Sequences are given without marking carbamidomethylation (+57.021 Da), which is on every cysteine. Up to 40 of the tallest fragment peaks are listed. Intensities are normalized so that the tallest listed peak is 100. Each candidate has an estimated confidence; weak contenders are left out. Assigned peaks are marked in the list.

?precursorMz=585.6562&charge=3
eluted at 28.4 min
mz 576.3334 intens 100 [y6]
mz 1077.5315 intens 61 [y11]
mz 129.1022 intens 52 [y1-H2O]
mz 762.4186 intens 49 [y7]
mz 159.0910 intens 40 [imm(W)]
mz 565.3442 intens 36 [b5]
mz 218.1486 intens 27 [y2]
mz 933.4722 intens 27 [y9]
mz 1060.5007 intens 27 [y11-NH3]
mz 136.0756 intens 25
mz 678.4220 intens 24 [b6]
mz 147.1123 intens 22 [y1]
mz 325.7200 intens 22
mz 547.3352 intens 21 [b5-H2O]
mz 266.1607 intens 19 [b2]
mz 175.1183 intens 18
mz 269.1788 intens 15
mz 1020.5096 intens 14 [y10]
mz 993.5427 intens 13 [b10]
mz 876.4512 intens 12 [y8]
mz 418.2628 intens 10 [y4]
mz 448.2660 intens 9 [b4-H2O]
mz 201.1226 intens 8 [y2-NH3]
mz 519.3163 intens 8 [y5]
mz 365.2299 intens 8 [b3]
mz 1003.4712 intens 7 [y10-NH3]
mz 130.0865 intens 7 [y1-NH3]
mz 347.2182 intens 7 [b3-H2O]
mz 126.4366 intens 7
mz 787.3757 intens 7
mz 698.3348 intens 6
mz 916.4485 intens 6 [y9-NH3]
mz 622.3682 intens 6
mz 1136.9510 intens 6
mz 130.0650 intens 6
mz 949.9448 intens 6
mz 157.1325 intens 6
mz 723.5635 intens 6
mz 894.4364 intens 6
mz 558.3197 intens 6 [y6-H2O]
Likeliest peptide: HKVTVIGSGNWGTTVAK [99%]
Molecular formula: C78H127N23O23
Calculated monoisotopic mass: 1753.9475 Da
Mass error: -0.4 ppm
Intensity explained: 81%
Bonds covered: 13 of 16
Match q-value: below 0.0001
From protein: Glycerol-3-phosphate dehydrogenase [NAD(+)] (SMACR_01427, A0A8S8ZVL7)
Position in protein: 131-147
Organism: Sordaria macrospora
Measured neutral mass: 1753.947 Da
Residues whose order the peaks leave open: H1-K2, T4-V5, T14-V15

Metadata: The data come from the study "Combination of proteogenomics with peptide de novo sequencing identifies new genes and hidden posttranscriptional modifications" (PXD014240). Sample origin: Sordaria macrospora. Digestion of the proteins employed trypsin.